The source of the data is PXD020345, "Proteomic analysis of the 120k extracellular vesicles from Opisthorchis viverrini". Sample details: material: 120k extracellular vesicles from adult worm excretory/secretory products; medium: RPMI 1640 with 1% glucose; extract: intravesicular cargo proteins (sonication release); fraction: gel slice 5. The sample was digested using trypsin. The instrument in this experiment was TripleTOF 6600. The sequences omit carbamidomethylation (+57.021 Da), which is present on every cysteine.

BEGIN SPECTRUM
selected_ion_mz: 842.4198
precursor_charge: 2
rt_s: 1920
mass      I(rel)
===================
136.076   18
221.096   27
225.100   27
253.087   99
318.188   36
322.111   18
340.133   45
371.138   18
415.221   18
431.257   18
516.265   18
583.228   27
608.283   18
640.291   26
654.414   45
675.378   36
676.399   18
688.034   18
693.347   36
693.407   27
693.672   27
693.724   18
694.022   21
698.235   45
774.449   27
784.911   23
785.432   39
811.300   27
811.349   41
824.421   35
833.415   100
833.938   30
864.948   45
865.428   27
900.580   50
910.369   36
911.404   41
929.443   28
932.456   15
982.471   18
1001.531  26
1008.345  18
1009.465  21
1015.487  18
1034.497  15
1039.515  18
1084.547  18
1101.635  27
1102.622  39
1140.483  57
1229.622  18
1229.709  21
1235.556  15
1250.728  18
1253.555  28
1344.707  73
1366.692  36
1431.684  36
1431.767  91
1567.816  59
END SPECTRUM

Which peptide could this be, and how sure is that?
DHSDQDIVVMLIGNK, 0.99

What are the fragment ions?
318.19 y3 | 431.26 y4 | 675.38 y6 | 774.45 y7 | 1101.64 y10 | 1229.71 y11 | 1344.71 y12 | 1431.77 y13 | 784.91 y14++ | 253.09 b2 | 340.13 b3 | 583.23 b5 | 698.24 b6 | 811.30 b7 | 910.37 b8 | 1009.47 b9 | 1140.48 b10 | 1253.56 b11 | 1366.69 b12 | 322.11 b3-H2O | 1235.56 b11-H2O | 225.10 a2 | 833.42 prec-H2O++ | 833.94 prec-NH3++

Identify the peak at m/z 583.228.
Peak at m/z 583.228, assigned b5: the first 5 residues (DHSDQ), charge 1+.

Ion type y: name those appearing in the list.
y3, y4, y6, y7, y10, y11, y12, y13 and y14.

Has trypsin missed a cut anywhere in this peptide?
It has none.

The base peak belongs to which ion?
m/z 833.415 is prec-H2O++: the whole peptide after loss of water.